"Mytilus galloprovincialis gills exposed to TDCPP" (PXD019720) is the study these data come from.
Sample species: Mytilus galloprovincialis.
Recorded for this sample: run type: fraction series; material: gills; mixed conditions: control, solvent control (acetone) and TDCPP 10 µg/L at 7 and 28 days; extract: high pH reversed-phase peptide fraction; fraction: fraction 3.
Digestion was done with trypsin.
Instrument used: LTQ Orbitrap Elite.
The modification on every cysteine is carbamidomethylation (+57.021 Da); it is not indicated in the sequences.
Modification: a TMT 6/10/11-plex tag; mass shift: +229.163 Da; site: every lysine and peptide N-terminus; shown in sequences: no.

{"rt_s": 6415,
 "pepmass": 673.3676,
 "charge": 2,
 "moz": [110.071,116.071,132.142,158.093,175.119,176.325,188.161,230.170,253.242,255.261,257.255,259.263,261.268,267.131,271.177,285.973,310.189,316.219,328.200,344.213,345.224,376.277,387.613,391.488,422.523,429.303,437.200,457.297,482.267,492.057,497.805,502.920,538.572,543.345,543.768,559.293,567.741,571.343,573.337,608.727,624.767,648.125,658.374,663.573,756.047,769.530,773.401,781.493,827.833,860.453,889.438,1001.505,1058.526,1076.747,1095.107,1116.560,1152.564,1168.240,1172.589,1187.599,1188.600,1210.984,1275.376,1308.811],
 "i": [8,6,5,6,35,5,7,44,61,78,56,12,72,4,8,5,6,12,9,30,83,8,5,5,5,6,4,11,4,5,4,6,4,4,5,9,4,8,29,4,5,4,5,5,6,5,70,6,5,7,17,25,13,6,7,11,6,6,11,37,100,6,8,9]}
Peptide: NLNSDLDGLR
Confidence in the match: very strong, 99%
Theoretical neutral mass: 1344.7200 Da; Error: +0.5 ppm; Observed mass: 1344.721 Da
Peak annotations: y3 (345.224), b5 (773.401), cleaved tag (230.170), y1 (175.119), b1 (344.213), y5 (573.337), b7 (1001.505), y8 (889.438), b8 (1058.526), a1 (316.219), b2 (457.297), y3-NH3 (328.200), y2-NH3 (271.177), b3 (571.343), a2 (429.303), y1-NH3 (158.093), b4 (658.374), a3 (543.345)